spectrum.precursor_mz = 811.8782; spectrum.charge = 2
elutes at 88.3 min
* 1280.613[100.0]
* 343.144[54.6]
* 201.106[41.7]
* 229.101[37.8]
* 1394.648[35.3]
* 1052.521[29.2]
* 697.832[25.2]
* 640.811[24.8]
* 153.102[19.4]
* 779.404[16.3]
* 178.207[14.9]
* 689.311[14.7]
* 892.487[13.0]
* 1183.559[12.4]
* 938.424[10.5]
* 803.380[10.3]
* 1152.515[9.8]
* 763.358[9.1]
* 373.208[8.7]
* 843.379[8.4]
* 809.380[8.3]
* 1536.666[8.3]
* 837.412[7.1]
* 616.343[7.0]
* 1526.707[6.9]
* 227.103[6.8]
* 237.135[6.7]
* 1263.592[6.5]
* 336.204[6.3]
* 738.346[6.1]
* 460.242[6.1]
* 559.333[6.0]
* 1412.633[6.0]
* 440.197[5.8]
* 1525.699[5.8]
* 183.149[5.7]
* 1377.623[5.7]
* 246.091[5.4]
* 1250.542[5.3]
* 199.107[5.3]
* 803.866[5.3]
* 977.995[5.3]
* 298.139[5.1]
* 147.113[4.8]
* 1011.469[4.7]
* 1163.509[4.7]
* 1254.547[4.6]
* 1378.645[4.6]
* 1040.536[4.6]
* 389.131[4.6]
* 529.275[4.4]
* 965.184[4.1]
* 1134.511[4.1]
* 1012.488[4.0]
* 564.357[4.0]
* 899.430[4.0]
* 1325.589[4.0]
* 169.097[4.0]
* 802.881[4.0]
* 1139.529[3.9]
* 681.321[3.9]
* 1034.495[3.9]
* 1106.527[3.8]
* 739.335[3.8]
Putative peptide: PMNPMC(+57.02)IYRSPEK
Confidence in the match: 0.99
Formula: C69H111N19O20S3
Precursor error: +0.2 ppm
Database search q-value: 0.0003
Peptide ends: one end was not made by the enzyme
Residues the ladder does not order: P11-E12
Peak assignments: 1280.613 [y10]; 343.144 [b3]; 201.106 [a2]; 229.101 [b2]; 1394.648 [y11]; 1052.521 [y8]; 697.832 [y11^2]; 640.811 [y10^2]; 779.404 [y6]; 892.487 [y7]; 1183.559 [y9]; 763.358 [y12^2]; 373.208 [y3]; 616.343 [y5]; 1526.707 [y12 iso1]; 227.103 [internal PE]; 1263.592 [y10-NH3]; 460.242 [y4]; 440.197 [b4]; 1525.699 [y12]; 1377.623 [y11-NH3]; 246.091 [internal MN]; 1250.542 [b10]; 199.107 [internal PE-CO]; 147.113 [y1]; 1163.509 [b9]; 389.131 [internal PMC(+57.02)]; 802.881 [precursor-H2O^2]

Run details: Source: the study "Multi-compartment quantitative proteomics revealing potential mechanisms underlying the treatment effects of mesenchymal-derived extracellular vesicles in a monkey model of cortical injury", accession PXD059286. Sampled organism(s): Macaca mulatta. Sample details: material: depleted plasma; health: cortical injury of primary motor cortex; time: 14 days after injury (before second infusion). Digestion protease: trypsin. Fragmentation: HCD; instrument: Orbitrap Fusion Lumos.